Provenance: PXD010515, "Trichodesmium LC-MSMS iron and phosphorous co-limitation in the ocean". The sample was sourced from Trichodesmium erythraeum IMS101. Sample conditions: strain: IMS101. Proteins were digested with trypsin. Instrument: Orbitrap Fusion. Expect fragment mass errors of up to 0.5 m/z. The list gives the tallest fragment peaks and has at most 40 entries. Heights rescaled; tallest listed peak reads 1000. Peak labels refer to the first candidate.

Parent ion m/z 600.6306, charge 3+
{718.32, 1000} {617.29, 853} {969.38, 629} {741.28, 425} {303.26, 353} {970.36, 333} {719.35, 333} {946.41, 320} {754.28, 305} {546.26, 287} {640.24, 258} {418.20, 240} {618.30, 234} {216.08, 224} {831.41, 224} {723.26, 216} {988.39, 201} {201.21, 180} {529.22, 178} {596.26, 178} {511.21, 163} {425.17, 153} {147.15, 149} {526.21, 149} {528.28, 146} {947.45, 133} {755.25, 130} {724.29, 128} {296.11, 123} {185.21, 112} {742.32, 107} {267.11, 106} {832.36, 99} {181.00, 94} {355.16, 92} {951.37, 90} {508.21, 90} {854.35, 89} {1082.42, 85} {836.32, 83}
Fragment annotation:
mz,ion
147.15,y1+ +K
303.26,y3+ +GV
418.20,y4+ +D
546.26,y5+ +Q
617.29,y6+ +A
718.32,y7+ +T
831.41,y8+ +L
946.41,y9+ +D
216.08,b2+ +SQ
511.21,b5+ +SAH
640.24,b6+ +E
741.28,b7+ +T
854.35,b8+ +I
969.38,b9+ +D
1082.42,b10+ +L
528.28,y5-H2O+
723.26,b7-H2O+
836.32,b8-H2O+
951.37,b9-H2O+
529.22,y5-NH3+ or y15+++
618.30,y6+ isotope
719.35,y7+ isotope
742.32,b7+ isotope
832.36,y8+ isotope
947.45,y9+ isotope
970.36,b9+ isotope
Top hit: SQSAHETIDLTAQDGVK
How sure: 99%
Next best: none in contention
Share of listed intensity explained: 78%
Cleavages seen: 12 of 16
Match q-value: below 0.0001
Neutral mass: 1798.870 Da